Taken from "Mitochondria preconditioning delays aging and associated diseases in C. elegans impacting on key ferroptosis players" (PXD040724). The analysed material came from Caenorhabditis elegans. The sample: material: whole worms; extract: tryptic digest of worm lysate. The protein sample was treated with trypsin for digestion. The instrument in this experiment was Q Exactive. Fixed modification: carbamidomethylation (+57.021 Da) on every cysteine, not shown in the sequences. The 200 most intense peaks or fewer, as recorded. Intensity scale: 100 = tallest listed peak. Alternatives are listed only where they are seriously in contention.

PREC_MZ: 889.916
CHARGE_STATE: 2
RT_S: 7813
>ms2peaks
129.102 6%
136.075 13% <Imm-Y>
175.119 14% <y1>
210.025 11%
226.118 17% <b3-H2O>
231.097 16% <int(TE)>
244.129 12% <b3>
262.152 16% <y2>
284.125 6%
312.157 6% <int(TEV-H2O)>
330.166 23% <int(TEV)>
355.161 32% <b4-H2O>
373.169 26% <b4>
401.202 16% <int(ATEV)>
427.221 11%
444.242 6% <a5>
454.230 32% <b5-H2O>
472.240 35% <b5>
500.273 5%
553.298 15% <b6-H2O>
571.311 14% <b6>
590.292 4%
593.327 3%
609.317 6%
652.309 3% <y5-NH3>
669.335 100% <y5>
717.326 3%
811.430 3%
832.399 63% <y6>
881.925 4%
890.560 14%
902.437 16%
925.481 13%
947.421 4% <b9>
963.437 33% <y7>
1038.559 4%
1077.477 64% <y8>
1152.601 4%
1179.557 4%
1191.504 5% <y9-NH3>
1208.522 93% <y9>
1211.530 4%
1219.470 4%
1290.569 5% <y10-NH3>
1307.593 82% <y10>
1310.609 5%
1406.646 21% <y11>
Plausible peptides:
* AATEVVMNMYPFYSR 0.99
Molecular formula: C80H119N19O23S2
Monoisotopic mass: 1777.8168 Da
Bond coverage: 10 of 14
Source protein: DNA replication licensing factor MCM2 (mcm-2, Q9XXI9)
Protein positions: 238-252
Measured neutral mass: 1777.817 Da